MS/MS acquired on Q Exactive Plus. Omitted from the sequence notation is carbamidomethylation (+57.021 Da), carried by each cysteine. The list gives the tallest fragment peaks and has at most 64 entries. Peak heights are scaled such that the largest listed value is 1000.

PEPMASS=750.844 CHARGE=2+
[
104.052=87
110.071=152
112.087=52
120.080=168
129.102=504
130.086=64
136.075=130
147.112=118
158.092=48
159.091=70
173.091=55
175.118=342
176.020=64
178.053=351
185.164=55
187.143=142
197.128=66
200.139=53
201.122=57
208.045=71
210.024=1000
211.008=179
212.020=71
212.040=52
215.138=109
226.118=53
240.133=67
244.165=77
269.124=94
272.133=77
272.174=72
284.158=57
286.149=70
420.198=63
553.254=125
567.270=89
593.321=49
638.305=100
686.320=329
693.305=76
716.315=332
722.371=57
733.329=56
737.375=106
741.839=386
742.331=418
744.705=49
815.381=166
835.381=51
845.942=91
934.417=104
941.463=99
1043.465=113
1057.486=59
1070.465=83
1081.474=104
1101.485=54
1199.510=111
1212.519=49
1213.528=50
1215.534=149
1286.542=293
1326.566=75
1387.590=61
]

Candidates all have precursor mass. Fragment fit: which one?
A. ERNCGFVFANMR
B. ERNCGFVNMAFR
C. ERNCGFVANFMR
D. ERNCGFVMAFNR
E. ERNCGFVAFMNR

Best fit: E

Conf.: confident
Peak identities: 175.118 y(1), 420.198 y(3), 567.270 y(4), 638.305 y(5), 737.375 y(6), 941.463 y(8), 1101.485 y(9), 1215.534 y(10), 686.320 y(11)++, 286.149 b(2), 934.417 b(8), 1081.474 b(9), 1212.519 b(10), 1326.566 b(11), 158.092 y(1)-NH3, 272.133 y(2)-NH3, 269.124 b(2)-NH3, 741.839 prec-H2O++, 742.331 prec-NH3++, 104.052 immonium M, 112.087 immonium R-NH3, 120.080 immonium F, 1213.528 b(10) isotope